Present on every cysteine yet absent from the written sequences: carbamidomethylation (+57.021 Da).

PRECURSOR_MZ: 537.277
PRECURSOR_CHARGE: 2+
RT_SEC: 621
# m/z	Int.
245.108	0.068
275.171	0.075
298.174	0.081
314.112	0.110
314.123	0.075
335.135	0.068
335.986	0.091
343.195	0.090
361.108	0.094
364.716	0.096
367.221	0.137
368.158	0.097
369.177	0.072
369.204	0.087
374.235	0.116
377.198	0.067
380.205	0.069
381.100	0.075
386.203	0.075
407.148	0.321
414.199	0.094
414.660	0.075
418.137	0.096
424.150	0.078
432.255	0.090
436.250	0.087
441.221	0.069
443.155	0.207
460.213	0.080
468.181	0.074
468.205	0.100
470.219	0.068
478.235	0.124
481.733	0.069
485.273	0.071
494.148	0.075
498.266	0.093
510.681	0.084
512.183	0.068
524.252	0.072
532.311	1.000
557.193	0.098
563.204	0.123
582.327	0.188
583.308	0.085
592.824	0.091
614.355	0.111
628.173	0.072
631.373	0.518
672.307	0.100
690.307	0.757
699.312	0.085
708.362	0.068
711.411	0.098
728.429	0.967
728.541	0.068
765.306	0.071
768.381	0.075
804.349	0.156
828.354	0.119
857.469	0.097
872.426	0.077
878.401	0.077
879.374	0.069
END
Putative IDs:
  ESEPVTGVQK - very high
Calculated monoisotopic mass: 1072.5401 Da
Cleavages seen: 6 of 9
Precursor neutral mass: 1072.539 Da
Ions assigned: y2 (275.171), int. PVT (298.174), y7²⁺ (364.716), y3 (374.235), int. TGVQ (386.203), y5 (532.311), y6-NH3 (614.355), y6 (631.373), y7-NH3 (711.411), y7 (728.429), y8 (857.469)

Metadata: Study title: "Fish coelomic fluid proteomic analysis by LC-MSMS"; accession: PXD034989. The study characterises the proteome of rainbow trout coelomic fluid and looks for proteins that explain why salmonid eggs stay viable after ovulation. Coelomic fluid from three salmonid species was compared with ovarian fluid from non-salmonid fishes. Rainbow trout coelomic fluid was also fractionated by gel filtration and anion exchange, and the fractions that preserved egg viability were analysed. Proteins were cut into peptides with trypsin. Acquisition instrument: timsTOF Pro.